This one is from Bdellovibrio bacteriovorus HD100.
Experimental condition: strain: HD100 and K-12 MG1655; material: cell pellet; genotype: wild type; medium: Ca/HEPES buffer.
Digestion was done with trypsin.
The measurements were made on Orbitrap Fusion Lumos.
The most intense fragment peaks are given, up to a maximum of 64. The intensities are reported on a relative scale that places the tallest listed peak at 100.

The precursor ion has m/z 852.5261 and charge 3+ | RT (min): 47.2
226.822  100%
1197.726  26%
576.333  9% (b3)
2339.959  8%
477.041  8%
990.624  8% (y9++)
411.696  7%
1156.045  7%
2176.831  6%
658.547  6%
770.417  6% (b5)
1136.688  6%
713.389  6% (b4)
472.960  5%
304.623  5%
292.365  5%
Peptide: [TMTpro]-AAEHGVK[TMTpro]EEIK[TMTpro]K[TMTpro] (fairly confident, 90%)
Precursor mass error: -0.9 ppm
Share of listed intensity explained: 13%
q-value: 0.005
Protein: succinate dehydrogenase (sdhA, Q6MRQ0)
Protein positions: 479-490
Protein's organism: Bdellovibrio bacteriovorus
Residues whose order the peaks leave open: A1-E3, V6-K12